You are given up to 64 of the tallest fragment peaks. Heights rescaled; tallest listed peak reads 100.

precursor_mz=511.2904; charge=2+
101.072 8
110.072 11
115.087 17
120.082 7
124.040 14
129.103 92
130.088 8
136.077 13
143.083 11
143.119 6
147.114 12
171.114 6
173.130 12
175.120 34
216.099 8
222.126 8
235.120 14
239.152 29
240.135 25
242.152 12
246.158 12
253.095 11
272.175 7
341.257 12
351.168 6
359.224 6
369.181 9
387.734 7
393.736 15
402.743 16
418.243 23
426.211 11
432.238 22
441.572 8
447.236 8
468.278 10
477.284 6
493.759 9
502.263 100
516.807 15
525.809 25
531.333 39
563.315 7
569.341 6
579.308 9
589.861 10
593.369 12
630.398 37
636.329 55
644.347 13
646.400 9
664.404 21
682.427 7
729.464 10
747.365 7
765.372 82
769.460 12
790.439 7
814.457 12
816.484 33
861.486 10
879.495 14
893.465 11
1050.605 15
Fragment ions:
  101.072 Q immonium
  115.087 a2
  129.103 y1-H2O
  130.088 y1-NH3
  136.077 Y immonium
  143.083 b2
  147.114 y1
  593.369 y5
  664.404 y6
  861.486 y8-H2O
  879.495 y8
Proposed peptide: AASQAGIYIK
Confidence: probable, 90%
PTMs: none
Molecular formula: C46H76N12O14
Calculated mass: 1020.5604 Da
Share of listed intensity explained: 19%
Taxon: Acididesulfobacillus acetoxydans
Observed mass: 1020.566 Da
Further peaks fit a co-eluting peptide: QKEGFWAR (2+, m/z 511.27): y1 175.120, y2 246.158, y3 432.238, y4 579.308, y5 636.329, y6 765.372, y7 893.465

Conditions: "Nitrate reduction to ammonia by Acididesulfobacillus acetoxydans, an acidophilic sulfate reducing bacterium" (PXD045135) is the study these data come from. The biological material was derived from Acididesulfobacillus acetoxydans. Sample conditions: strain: DSM 29876; material: cells; medium: anoxic basal medium with glycerol and yeast extract; time: mid-exponential phase; treatment: sulfate as electron acceptor (20 mM sulfate). Enzyme used for proteolysis: trypsin. Precursors were fragmented using HCD; instrument: Orbitrap Exploris 480.